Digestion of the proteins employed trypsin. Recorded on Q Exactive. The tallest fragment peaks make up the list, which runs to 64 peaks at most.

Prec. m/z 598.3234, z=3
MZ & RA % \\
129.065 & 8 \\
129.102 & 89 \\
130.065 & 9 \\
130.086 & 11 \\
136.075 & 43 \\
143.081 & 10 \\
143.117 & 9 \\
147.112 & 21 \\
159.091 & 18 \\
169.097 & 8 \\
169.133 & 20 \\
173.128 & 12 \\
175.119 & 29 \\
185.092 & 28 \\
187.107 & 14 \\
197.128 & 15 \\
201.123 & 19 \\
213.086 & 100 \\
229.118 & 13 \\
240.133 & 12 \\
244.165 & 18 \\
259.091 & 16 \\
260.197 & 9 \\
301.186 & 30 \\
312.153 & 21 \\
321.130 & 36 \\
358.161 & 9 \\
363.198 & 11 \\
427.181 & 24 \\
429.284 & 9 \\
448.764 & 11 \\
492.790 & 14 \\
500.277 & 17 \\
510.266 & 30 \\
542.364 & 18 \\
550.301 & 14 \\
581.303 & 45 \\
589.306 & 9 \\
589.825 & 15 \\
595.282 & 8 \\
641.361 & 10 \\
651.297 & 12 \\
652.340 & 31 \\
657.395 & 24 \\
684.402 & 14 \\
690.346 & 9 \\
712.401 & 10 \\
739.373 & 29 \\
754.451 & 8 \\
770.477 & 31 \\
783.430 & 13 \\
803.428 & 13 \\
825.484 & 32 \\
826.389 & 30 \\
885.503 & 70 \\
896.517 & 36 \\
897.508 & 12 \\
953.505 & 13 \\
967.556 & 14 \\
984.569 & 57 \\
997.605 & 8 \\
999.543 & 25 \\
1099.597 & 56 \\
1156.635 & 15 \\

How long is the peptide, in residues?
It has 17 residues.

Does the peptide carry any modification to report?
No, nothing to report.

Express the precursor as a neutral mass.
First m/z − 1.00728, then × 3: 1791.948 Da.

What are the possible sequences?
LLREELAAASSAAFSTR
Assignment confidence: 99%

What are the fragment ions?
y5 581.303, b8 896.517, b7 825.484, y6 652.340, y4 510.266, y1 175.119, y7 739.373, b9 967.556, y3 363.198, b8^2 448.764, b5 641.361, b6 754.451

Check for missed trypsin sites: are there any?
Number missed: 1, directly after R3.

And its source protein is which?
Serine/threonine-protein kinase N1 (PKN1, Q16512, Homo sapiens), residues 287 to 303.